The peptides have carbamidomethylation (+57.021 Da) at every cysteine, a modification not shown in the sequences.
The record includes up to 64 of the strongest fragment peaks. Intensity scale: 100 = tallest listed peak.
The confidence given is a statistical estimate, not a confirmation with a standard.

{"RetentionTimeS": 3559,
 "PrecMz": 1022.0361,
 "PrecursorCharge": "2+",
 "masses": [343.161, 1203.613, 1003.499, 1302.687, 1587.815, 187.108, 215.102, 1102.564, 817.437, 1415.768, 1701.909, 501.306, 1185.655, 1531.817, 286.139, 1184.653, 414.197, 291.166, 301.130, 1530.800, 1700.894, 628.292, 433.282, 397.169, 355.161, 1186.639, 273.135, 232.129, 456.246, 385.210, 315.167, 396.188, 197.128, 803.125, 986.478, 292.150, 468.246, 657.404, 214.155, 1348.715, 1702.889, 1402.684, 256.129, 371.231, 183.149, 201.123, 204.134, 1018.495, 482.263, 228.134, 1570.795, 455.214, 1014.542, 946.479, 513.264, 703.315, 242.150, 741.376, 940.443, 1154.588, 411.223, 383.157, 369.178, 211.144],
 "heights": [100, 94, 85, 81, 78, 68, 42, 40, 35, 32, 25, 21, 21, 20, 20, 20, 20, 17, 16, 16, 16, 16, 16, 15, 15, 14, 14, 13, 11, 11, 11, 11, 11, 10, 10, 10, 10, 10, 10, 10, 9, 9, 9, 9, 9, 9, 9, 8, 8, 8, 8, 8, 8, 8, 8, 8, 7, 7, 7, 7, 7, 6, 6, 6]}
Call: no peptide assigned
Observed mass: 2042.058 Da

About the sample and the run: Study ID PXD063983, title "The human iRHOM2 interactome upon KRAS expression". The sample is from Homo sapiens. The study asks which proteins bind the ADAM17 cofactor iRhom2 when oncogenic KRAS signalling is active. HA-tagged iRhom2, or empty vector as a bait control, was pulled down with anti-HA beads from HEK293T cells co-expressing GFP or KRAS G12V, in three independent experiments. The sample: material: cells (anti-HA immunoprecipitate); genotype: HA-iRhom2 wild type; treatment: KRAS G12V expression; medium: DMEM high glucose with 10% FBS; extract: anti-HA pull-down, on-bead tryptic digest. The peptides come from proteins digested with trypsin. Note that the data were acquired on Q Exactive with HCD fragmentation.